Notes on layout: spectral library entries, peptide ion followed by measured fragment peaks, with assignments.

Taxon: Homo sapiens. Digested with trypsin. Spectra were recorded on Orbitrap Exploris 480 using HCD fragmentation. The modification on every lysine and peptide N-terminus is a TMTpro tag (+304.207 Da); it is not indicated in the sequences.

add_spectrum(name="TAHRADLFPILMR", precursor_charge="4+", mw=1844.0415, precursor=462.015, msms=[(110.07, 21, "immonium H"), (112.09, 3, "immonium R-NH3"), (116.07, 2), (120.08, 100, "immonium F"), (136.08, 5), (158.09, 6, "y1-NH3"), (169.13, 4), (174.07, 2), (175.12, 22, "y1"), (183.15, 16, "int(PI-CO)"), (199.18, 3, "int(IL-CO)"), (211.14, 10, "int(PI)"), (217.14, 8, "int(LM-CO)"), (226.66, 2), (227.18, 2, "int(IL)"), (230.17, 3), (240.62, 3), (245.13, 2, "int(LM)"), (265.16, 3), (272.17, 2), (289.13, 10, "y2-NH3"), (305.21, 10, "intact tag"), (306.16, 10, "y2"), (315.19, 3, "y5++"), (319.51, 16, "b6+++"), (324.23, 4, "int(PIL)"), (376.25, 2), (377.22, 3, "b4-NH3++"), (385.73, 3, "b4++"), (388.29, 4), (392.25, 2), (402.22, 5, "y3-NH3"), (406.26, 3, "b1"), (418.30, 3), (419.24, 35, "y3"), (429.77, 3), (436.26, 2), (442.77, 7), (451.32, 13), (470.25, 5, "b6-NH3++"), (477.30, 3, "b2"), (478.26, 8), (478.77, 88, "b6++"), (480.23, 2, "int(HRAD)"), (507.29, 2), (508.34, 2), (521.31, 5), (532.33, 19, "y4"), (535.31, 17, "b7++"), (546.36, 2), (564.31, 3), (587.35, 3), (594.84, 10), (606.36, 2), (608.84, 9, "b8++"), (629.38, 30, "y5"), (721.39, 2), (795.39, 2), (796.39, 4), (799.40, 4), (801.41, 5), (1031.55, 2), (1033.57, 2), (1034.56, 2)])
Conf.: secure

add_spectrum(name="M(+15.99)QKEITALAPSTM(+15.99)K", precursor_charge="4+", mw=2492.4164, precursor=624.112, msms=[(110.07, 15), (120.08, 31), (139.09, 22), (157.10, 29, "int(PS-CO)"), (167.08, 21, "int(PS-H2O)"), (175.12, 26), (185.09, 20, "int(PS)"), (194.65, 13), (197.13, 17), (230.17, 28), (233.18, 13), (235.14, 11), (267.68, 15, "y2-CH4SO++"), (268.13, 16), (299.68, 11, "y2++"), (305.21, 51, "intact tag"), (338.21, 25), (350.21, 12, "y3++"), (381.22, 11), (388.29, 46), (410.25, 10, "y5-CH4SO++"), (442.25, 43, "y5++"), (451.32, 98, "y1"), (452.25, 28, "b1"), (452.60, 15), (474.81, 11), (505.29, 12), (506.81, 63, "b3++"), (534.36, 43, "y2-CH4SO"), (539.33, 35), (571.33, 100, "b4++"), (576.33, 11), (595.87, 20), (598.36, 34, "y2"), (627.87, 35, "b5++"), (635.40, 30, "y3-CH4SO"), (637.39, 11), (646.40, 43), (667.92, 12), (669.39, 31, "b6-H2O++"), (672.91, 15), (678.40, 55, "b6++"), (681.92, 61), (686.42, 15), (699.40, 23, "y3"), (699.92, 13), (704.91, 25, "b7-H2O++"), (713.91, 91, "b7++"), (722.44, 31, "y4-CH4SO"), (732.42, 10), (738.46, 27), (750.41, 11), (770.46, 27, "b8++"), (773.98, 14), (774.41, 12), (786.44, 25, "y4"), (805.98, 10, "b9++"), (819.49, 43, "y5-CH4SO"), (883.49, 26, "y5"), (1085.54, 11), (1086.54, 25), (1089.55, 17), (1090.55, 23), (1091.56, 30)])
Conf.: secure